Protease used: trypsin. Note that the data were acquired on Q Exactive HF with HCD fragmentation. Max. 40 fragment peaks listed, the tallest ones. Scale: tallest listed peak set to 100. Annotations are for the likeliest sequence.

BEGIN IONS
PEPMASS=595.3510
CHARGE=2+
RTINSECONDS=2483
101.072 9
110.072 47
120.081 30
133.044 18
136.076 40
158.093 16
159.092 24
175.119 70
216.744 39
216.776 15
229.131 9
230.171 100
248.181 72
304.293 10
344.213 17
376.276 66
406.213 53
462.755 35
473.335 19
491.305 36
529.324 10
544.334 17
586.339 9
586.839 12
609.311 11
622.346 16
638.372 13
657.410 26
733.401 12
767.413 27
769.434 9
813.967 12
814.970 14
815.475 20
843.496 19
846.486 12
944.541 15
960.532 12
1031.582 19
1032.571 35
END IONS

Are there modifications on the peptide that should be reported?
Yes, record a TMT 6/10/11-plex tag on the N-terminus.

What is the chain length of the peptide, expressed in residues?
It has 8 residues.

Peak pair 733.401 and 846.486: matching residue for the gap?
It works out to 113.085, which fits leucine or isoleucine (L/I) (residue mass 113.084).

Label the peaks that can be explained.
158.093	y1-NH3
159.092	imm W
175.119	y1
229.131	y2-NH3
230.171	tag ion
344.213	b1
544.334	b3
586.339	parent-H2O++
586.839	parent-NH3++
657.410	b4
733.401	y6
843.496	b5
846.486	y7
944.541	b6

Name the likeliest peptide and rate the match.
[+229.1629]-NLSLWTAR
Match confidence: 99%

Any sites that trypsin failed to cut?
It has none.

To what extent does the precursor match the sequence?
Calc. m/z 595.3482, error +4.7 ppm.